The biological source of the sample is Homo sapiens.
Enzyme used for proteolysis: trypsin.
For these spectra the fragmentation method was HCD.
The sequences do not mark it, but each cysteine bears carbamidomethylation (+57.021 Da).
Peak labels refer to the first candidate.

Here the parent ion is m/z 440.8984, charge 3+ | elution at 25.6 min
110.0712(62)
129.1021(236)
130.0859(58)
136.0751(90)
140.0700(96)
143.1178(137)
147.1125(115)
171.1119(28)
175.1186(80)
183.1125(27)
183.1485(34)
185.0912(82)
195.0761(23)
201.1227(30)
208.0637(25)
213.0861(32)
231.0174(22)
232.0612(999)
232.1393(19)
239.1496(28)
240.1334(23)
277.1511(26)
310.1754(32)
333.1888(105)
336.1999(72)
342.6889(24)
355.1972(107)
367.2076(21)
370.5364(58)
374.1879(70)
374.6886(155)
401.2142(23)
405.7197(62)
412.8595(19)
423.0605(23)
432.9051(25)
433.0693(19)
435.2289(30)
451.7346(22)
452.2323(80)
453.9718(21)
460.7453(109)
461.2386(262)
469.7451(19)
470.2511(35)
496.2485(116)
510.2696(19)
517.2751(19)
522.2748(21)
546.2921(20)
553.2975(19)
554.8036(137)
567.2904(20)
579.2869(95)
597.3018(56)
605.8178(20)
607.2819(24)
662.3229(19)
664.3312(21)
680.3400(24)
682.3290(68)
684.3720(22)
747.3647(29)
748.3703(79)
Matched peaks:
  147.1125 y1
  310.1754 y2
  553.2975 y4
  277.1511 y4++
  682.3290 y5
  405.7197 y6++
  469.7451 y7++
  554.8036 y9++
  213.0861 b2
  129.1021 y1-H2O
  130.0859 y1-NH3
  664.3312 y5-H2O
  460.7453 y7-H2O++
  461.2386 y7-NH3++
  546.2921 y9-NH3++
  195.0761 b2-H2O
  185.0912 a2
  136.0751 Y immonium
Interpretation: (pyro)-QTGIQKEDKYK, probability 0.99
PTMs: cyclisation to pyroglutamate on the N-terminus; Elemental formula: C58H93N15O20; Calculated monoisotopic mass: 1319.6721 Da; Matched intensity: 31%; Order not shown by the fragments: Q1-T2, G3-I4, D8-K9